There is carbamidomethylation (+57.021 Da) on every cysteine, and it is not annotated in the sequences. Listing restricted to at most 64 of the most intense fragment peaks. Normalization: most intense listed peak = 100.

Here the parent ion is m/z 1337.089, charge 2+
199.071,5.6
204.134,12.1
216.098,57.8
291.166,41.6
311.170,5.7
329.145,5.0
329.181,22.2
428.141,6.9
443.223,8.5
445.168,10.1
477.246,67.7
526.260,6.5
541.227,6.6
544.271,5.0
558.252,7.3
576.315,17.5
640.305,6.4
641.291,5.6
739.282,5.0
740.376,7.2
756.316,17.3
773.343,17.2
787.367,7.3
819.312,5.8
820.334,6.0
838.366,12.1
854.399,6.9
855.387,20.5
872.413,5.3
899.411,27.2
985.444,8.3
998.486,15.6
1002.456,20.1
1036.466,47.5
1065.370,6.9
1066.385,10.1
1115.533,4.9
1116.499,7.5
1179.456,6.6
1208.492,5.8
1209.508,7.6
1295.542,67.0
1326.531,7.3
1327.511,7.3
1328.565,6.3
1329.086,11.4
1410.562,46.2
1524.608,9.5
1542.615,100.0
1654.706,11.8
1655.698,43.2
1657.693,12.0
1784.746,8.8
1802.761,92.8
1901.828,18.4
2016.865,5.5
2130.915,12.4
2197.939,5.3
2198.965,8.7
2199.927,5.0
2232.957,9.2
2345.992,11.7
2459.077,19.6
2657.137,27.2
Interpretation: SQLNTNDVFIMDSGDHCYVWSGK
P(correct): 99%
Formula: C115H169N31O39S2
Measured neutral mass: 2672.163 Da
Order not shown by the fragments: S1-Q2, N6-D7, I10-M11, S13-D15, C17-Y18, G22-K23
Explained peaks:
477.246 y4
1295.542 y11
216.098 b2
1036.466 y8
1410.562 y12
291.166 y3
899.411 y7
329.181 b3
855.387 b8-NH3
1002.456 b9-NH3
576.315 y5
756.316 b7-NH3
773.343 b7
204.134 y2
1654.706 y14
445.168 int NTND
1784.746 y15-NH3
443.223 b4
854.399 b8-H2O
526.260 b5-H2O
640.305 b6-H2O
1328.565 precursor-NH3(2+)
311.170 b3-H2O
199.071 b2-NH3
641.291 b6-NH3
872.413 b8
544.271 b5
329.145 int NDV
1115.533 b10-NH3

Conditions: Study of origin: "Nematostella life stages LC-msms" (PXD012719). Sampled organism(s): Nematostella vectensis. The protein sample was treated with trypsin for digestion. Mass spectrometer: Q Exactive. Where isotope peaks gave a fragment's charge, it was converted to its singly charged m/z.